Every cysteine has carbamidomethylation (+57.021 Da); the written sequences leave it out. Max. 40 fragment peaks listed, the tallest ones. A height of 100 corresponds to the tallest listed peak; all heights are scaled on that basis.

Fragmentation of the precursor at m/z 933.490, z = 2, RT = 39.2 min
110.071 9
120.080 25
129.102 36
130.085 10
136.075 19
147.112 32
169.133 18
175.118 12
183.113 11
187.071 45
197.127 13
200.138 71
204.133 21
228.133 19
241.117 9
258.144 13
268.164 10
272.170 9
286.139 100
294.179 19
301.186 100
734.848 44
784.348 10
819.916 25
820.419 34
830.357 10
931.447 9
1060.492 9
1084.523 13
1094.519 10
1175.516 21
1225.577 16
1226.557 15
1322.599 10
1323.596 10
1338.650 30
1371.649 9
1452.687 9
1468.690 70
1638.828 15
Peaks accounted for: y1 147.11; y2 204.13; y3 301.19; y9 1084.52; y15 1638.83; y15(2+) 819.92; b2 228.13; b13 1452.69; y1-18 129.10; y1-17 130.09; a2 200.14; int. LPG 268.16; imm(H) 110.07; y15(2+) isotope 820.42
Possible identities:
* NIPVGSTIHCIEMLPGK [highly likely]
PTMs: only the fixed ones
Chemical formula: C81H136N22O24S2
Monoisotopic mass: 1864.9539 Da
Backbone bonds with an ion: 6 of 16
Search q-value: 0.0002
Order not shown by the fragments: N1-I2, P3-I8, H9-M13

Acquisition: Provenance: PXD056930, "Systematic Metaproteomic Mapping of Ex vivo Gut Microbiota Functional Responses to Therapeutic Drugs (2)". The study tests how 312 therapeutic compounds affect the metaproteomes of six ex vivo cultured human gut microbiota, looking at functional redundancy and antimicrobial resistance proteins. This deposit holds two label-free runs from the drug-screen plates. Recorded for this sample: organism: human gut metagenome; material: feces (ex vivo cultured gut microbiota). Peptides were produced with trypsin as the protease. Acquisition details: instrument Orbitrap Exploris 480, fragmentation HCD.